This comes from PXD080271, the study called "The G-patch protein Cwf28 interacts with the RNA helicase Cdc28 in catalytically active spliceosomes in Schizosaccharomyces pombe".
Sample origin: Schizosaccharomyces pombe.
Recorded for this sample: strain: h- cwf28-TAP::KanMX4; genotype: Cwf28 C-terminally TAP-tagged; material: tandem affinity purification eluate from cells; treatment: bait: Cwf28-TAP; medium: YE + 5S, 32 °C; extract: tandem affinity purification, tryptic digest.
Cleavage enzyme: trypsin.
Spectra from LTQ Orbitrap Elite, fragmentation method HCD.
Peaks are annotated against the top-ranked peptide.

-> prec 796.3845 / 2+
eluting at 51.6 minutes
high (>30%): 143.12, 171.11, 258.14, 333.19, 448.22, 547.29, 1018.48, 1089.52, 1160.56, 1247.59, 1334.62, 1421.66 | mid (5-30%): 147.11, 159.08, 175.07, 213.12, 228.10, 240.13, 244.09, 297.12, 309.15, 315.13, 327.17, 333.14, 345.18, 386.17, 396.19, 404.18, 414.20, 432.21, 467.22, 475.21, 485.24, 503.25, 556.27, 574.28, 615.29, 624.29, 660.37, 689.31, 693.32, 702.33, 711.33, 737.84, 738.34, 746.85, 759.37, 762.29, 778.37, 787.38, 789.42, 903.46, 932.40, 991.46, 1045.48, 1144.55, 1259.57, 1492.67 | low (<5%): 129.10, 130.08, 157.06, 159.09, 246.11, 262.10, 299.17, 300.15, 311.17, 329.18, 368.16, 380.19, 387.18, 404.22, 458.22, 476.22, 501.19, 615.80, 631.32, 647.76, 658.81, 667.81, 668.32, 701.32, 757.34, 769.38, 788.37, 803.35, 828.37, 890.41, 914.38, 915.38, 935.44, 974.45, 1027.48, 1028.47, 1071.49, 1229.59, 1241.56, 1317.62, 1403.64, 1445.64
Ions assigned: 129.10 y(1)-H2O | 130.08 y(1)-NH3 | 143.12 a(2) | 147.11 y(1) | 157.06 int SS-H2O | 159.08 int AS | 159.09 imm. W | 171.11 b(2) | 175.07 int SS | 228.10 int ASS-H2O | 240.13 b(3)-H2O | 244.09 int NE | 246.11 int ASS | 258.14 b(3) | 327.17 b(4)-H2O | 333.14 int ASSS | 333.19 y(2) | 345.18 b(4) | 404.22 a(5) | 414.20 b(5)-H2O | 432.21 b(5) | 448.22 y(3) | 485.24 b(6)-H2O | 503.25 b(6) | 547.29 y(4) | 556.27 b(7)-H2O | 574.28 b(7) | 615.29 y(11)-H2O++ | 624.29 y(11)++ | 658.81 y(12)-H2O++ | 660.37 y(5) | 667.81 y(12)++ | 668.32 y(12)++ isotope | 689.31 b(8) | 702.33 y(13)-H2O++ | 711.33 y(13)++ | 737.84 y(14)-H2O++ | 738.34 y(14)-NH3++ | 746.85 y(14)++ | 787.38 p-H2O++ | 789.42 y(6) | 803.35 b(9) | 903.46 y(7) | 914.38 b(10)-H2O | 932.40 b(10) | 1018.48 y(8) | 1027.48 b(11)-H2O | 1045.48 b(11) | 1089.52 y(9) | 1144.55 b(12) | 1160.56 y(10) | 1229.59 y(11)-H2O | 1241.56 b(13)-H2O | 1247.59 y(11) | 1259.57 b(13) | 1334.62 y(12) | 1403.64 y(13)-H2O | 1421.66 y(13) | 1445.64 b(14)
Likeliest peptide: VASSSAADNEIVDWK, 0.99
Modifications: none
Elemental formula: C68H106N18O26
Precursor error: +1.2 ppm
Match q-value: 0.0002
Protein match: Pre-mRNA-splicing factor cwf28 (cwf28, O43031)
Protein positions: 99-113
Species: Schizosaccharomyces pombe
Residues whose order the peaks leave open: none